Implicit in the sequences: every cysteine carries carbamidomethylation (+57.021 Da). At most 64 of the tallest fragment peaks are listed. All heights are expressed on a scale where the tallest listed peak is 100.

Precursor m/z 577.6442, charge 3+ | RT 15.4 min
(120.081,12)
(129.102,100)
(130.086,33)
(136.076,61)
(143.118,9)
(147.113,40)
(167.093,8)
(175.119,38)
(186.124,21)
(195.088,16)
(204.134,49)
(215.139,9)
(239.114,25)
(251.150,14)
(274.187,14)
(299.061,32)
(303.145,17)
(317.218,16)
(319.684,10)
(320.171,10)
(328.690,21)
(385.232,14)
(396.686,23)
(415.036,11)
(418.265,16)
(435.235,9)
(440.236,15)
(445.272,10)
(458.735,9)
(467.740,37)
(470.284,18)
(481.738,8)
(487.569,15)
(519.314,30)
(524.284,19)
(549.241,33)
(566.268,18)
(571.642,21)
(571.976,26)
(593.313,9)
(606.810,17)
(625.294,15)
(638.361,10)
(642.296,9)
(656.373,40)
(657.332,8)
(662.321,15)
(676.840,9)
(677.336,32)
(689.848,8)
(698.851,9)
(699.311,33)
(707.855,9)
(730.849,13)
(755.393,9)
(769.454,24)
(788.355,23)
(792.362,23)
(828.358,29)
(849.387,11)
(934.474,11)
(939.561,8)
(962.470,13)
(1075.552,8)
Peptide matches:
1) YRNDKN(+0.98)GIIHTTIGK [99%]
Modified residues: deamidation on N6; Theoretical neutral mass: 1729.9111 Da; Precursor mass error: -0.2 ppm; Intensity explained: 66%; Protein: Large ribosomal subunit protein uL1 (rplA, B6ENR6); Protein positions: 163-177; Protein's organism: Aliivibrio salmonicida; Order not fixed by the main ion series: Y1-R2, N3-D4
Annotation: {"y1-H2O": 129.10, "immonium Y": 136.08, "y2": 204.13, "y1": 147.11, "y6": 656.37, "b4": 549.24, "y1-NH3": 130.09, "b5": 677.34, "y5": 519.31, "precursor-H2O^3+i": 571.98, "internal HT": 239.11, "y7": 769.45, "b6^2": 396.69, "b6": 792.36, "y6^2": 328.69, "y2-H2O": 186.12, "precursor-H2O^3": 571.64, "y9^2": 470.28, "b2-NH3": 303.15, "b10^2": 606.81, "y3": 317.22, "y4": 418.27, "internal IH": 251.15, "y7^2": 385.23, "b8": 962.47, "a8": 934.47, "b7": 849.39, "y6-H2O^2": 319.68, "y6-H2O": 638.36, "b2": 320.17, "internal TI": 215.14, "b12-H2O^2": 698.85, "b12^2": 707.86, "b13-H2O^2": 755.39, "b8^2": 481.74, "y9": 939.56, "b9": 1075.55, "b11^2": 657.33}

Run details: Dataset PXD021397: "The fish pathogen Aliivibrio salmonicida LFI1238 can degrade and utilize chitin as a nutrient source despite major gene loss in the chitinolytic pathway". Sampled organism(s): Aliivibrio salmonicida LFI1238. enzyme=trypsin. Data were collected with HCD fragmentation on Q Exactive.